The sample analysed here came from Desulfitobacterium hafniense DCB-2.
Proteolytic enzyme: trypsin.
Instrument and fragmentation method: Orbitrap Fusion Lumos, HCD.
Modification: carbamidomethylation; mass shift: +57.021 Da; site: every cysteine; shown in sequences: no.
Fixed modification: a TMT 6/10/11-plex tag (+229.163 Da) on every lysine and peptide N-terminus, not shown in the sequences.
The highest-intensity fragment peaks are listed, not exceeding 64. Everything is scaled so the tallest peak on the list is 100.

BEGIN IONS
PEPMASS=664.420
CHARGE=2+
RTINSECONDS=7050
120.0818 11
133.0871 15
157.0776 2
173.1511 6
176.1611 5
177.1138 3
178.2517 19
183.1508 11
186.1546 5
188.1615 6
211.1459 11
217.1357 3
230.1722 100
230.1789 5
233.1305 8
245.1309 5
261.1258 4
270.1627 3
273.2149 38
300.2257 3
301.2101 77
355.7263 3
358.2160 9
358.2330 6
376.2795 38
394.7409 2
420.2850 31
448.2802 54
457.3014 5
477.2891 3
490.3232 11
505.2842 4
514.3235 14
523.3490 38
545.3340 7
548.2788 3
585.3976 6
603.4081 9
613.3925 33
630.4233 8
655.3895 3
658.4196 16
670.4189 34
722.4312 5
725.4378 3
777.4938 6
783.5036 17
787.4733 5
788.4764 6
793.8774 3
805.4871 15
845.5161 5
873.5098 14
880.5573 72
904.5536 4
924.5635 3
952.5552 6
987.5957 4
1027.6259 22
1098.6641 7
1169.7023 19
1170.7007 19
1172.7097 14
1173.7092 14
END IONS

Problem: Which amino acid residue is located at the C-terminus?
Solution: It is lysine (K).

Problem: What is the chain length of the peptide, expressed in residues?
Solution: Residue count: 7.

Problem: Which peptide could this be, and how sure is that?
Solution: AFPLFFK (confident, 99%)

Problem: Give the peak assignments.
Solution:
120.0818	imm(F)
183.1508	internal-PL-CO
211.1459	internal-PL
217.1357	internal-FP-CO
230.1722	cleaved tag
245.1309	internal-FP
273.2149	a1
301.2101	b1
358.2160	internal-FPL
376.2795	y1
420.2850	a2
448.2802	b2
505.2842	internal-FPLF
523.3490	y2
545.3340	b3
630.4233	a4
658.4196	b4
670.4189	y3
777.4938	a5
783.5036	y4
787.4733	b5-H2O
805.4871	b5
880.5573	y5
924.5635	a6
952.5552	b6
1027.6259	y6

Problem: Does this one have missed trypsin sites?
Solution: None present.

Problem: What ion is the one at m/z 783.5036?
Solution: The signal at m/z 783.5036 corresponds to y4, namely the last 4 residues (LFFK), charge 1+.

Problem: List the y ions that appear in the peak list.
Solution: y1, y2, y3, y4, y5 and y6.